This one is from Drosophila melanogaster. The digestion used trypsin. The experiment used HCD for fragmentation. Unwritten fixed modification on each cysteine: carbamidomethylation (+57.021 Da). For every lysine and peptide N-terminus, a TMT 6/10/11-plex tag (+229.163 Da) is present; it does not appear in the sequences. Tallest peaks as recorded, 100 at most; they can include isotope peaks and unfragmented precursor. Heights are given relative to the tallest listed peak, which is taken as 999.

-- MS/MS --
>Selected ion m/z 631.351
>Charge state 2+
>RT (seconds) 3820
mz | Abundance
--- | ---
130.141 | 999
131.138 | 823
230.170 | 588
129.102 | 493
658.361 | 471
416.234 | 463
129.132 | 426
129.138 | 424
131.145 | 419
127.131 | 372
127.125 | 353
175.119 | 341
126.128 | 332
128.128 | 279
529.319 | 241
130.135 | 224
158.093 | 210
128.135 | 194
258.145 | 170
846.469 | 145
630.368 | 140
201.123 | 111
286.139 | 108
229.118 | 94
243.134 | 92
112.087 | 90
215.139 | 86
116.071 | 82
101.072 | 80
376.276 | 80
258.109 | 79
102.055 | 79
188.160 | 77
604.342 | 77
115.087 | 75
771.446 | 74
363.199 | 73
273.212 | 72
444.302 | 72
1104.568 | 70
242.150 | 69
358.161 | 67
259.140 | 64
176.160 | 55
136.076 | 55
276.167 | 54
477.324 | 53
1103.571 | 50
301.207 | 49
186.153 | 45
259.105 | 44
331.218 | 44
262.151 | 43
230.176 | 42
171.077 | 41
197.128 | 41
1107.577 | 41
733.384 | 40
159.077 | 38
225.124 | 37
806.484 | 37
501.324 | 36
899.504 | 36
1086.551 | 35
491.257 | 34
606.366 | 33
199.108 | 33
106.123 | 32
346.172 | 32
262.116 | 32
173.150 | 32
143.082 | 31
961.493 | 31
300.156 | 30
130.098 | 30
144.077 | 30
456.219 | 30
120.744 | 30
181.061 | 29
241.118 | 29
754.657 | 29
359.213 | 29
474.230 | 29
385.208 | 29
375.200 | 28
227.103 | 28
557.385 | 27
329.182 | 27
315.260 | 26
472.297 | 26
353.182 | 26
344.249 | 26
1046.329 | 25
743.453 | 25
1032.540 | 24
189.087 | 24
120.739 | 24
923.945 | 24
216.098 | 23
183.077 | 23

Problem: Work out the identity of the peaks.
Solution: 175.12 = y1 +R, 276.17 = y2 +T, 363.20 = y3 +S, 491.26 = y4 +Q, 604.34 = y5 +L, 733.38 = y6 +E, 846.47 = y7 +L, 961.49 = y8 +D, 301.21 = b1 +A, 416.23 = b2 +D, 529.32 = b3 +L, 658.36 = b4 +E, 771.45 = b5 +L, 899.50 = b6 +Q, 158.09 = y1-NH3, 259.14 = y2-NH3, 346.17 = y3-NH3, 474.23 = y4-NH3, 273.21 = a1, 501.32 = a3, 630.37 = a4, 743.45 = a5, 329.18 = internal-LQS, 358.16 = internal-DLE, 101.07 = immonium Q, 102.06 = immonium E, 112.09 = immonium R-NH3, 230.17 = tag ion, 126.13 = tag reporter, 127.13 = tag reporter, 127.13 = tag reporter, 128.13 = tag reporter, 128.14 = tag reporter, 129.13 = tag reporter, 129.14 = tag reporter, 130.14 = tag reporter, 130.14 = tag reporter, 131.14 = tag reporter, 131.15 = tag reporter

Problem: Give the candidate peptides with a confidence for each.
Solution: ADLELQSTR
Confidence in the match: 0.99

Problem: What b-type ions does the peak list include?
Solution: b1, b2, b3, b4, b5 and b6.